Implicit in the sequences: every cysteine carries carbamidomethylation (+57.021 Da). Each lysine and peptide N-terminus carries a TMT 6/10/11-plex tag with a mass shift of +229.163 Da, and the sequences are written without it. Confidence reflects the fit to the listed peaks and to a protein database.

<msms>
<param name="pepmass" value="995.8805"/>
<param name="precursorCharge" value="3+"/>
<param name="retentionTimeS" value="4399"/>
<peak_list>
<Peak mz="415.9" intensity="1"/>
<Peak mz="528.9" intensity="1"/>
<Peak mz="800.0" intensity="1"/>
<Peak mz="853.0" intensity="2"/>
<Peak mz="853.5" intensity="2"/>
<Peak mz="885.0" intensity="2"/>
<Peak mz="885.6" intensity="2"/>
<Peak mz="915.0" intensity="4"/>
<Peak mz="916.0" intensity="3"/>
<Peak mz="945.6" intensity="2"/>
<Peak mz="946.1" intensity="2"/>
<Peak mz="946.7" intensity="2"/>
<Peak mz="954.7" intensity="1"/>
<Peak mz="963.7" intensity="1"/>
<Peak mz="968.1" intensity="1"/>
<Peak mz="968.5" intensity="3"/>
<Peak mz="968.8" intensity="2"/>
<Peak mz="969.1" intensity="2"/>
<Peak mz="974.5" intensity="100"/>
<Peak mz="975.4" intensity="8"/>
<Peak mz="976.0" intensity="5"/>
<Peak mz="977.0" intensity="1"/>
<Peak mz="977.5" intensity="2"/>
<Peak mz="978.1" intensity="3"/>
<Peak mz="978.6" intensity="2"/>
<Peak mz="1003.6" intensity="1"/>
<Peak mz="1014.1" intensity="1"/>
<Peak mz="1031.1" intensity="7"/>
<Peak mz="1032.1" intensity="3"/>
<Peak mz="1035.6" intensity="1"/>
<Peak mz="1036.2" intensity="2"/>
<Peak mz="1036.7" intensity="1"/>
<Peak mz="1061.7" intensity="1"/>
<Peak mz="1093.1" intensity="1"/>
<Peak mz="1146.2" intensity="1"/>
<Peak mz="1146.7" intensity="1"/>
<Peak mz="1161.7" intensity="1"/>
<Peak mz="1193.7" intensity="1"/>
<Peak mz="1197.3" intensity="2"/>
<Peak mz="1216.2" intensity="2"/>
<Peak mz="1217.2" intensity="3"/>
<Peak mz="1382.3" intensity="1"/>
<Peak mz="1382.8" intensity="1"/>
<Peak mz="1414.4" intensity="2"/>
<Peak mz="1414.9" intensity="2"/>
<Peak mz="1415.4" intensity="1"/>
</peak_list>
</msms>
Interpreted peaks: 885.0 -> y11^2+; 915.0 -> b6; 916.0 -> b6 isotope; 968.8 -> b13-18^2+; 1031.1 -> y7; 1032.1 -> y7 isotope; 1216.2 -> b9
Best match: WLATVDVSDM(+15.99)FSKPQSETLK, probability 70%
Precursor neutral mass: 2984.620 Da

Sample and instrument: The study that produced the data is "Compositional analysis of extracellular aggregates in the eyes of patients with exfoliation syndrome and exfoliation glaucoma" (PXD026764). The sample derives from Homo sapiens. Recorded for this sample: material: lens capsule; fraction: 35% acetonitrile elution step. Proteins were digested with trypsin. Note that the data were acquired on Orbitrap Fusion with CID fragmentation. Expect fragment mass errors of up to 0.5 m/z.